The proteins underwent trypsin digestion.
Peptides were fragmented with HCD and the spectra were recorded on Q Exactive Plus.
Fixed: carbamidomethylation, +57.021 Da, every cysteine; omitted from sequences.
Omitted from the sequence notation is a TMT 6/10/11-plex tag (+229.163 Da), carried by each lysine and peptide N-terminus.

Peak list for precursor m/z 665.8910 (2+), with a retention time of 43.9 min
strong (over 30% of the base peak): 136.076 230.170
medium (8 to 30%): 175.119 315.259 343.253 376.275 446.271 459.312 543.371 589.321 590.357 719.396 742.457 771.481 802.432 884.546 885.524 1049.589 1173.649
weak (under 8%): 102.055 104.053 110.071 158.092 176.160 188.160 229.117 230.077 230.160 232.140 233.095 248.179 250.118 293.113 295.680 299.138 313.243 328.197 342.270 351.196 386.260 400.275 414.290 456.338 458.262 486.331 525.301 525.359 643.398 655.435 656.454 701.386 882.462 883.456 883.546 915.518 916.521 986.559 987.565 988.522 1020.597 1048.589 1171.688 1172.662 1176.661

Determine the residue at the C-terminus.
Residue: arginine (R).

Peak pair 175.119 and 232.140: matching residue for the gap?
The gap equals 57.021 and corresponds to glycine (G), which has a residue mass of 57.021.

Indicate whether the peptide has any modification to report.
Negative.

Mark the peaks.
immonium M	104.053
y1-NH3	158.092
y1	175.119
tag ion	230.170
y2	232.140
a1	315.259
y3-NH3	328.197
b1	343.253
b3	589.321
y8	742.457
b6	802.432
b7	915.518
b7 isotope	916.521
b8	986.559
b8 isotope	987.565
y10	988.522

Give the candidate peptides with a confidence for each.
LMDGGVIALGR (confidence 99%)

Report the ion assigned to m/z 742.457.
Ion y8 is the peak at m/z 742.457: the last 8 residues (GGVIALGR), charge 1+.